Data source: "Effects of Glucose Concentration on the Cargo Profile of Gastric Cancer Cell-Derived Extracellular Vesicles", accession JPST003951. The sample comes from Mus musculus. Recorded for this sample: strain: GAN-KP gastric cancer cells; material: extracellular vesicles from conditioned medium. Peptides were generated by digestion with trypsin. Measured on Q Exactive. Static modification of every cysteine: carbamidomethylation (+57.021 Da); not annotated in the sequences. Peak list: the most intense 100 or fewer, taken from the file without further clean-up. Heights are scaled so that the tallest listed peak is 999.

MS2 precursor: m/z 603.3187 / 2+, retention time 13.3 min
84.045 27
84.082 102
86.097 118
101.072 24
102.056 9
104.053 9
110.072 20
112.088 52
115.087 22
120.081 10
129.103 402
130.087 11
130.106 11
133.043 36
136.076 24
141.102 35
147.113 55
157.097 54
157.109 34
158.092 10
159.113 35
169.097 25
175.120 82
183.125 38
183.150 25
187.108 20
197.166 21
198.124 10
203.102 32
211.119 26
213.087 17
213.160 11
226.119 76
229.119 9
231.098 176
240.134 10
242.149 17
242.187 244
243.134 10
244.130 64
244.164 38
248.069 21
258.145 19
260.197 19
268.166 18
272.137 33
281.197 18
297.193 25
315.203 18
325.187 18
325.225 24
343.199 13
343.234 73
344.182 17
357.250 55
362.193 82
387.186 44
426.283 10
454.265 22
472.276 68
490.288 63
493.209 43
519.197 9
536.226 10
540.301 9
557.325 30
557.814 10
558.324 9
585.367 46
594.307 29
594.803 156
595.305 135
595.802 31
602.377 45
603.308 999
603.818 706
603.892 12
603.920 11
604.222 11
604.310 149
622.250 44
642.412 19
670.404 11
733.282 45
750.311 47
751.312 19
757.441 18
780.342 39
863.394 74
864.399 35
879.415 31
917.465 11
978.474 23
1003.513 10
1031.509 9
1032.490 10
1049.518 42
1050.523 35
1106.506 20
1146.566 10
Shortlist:
  RAVVMISCNR: 99%
PTMs: only the fixed ones; Formula: C48H88N18O14S2; Precursor error: +4.9 ppm; Bond coverage: 9 of 9; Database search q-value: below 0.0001; Protein match: Cation-dependent mannose-6-phosphate receptor (M6pr, P24668); Stretches of unproven order: none
Annotated peaks: [(86.097, "L/I immonium"), (104.053, "M immonium"), (112.088, "R-NH3 immonium"), (133.043, "C(cam) immonium"), (157.109, "y1-H2O"), (158.092, "y1-NH3"), (175.120, "y1"), (211.119, "b2-NH3"), (272.137, "y2-NH3"), (426.283, "b4"), (519.197, "y4-NH3"), (536.226, "y4"), (540.301, "b5-NH3"), (557.325, "b5"), (558.324, "b5 13C"), (594.307, "precursor-H2O++"), (594.803, "precursor-NH3++"), (595.305, "precursor-NH3++ 13C"), (595.802, "precursor-NH3++ 13C2"), (642.412, "a6"), (670.404, "b6"), (757.441, "b7"), (780.342, "y6"), (879.415, "y7"), (917.465, "b8"), (978.474, "y8"), (1003.513, "a9"), (1031.509, "b9"), (1032.490, "y9-NH3"), (1049.518, "y9"), (1050.523, "y9 13C")]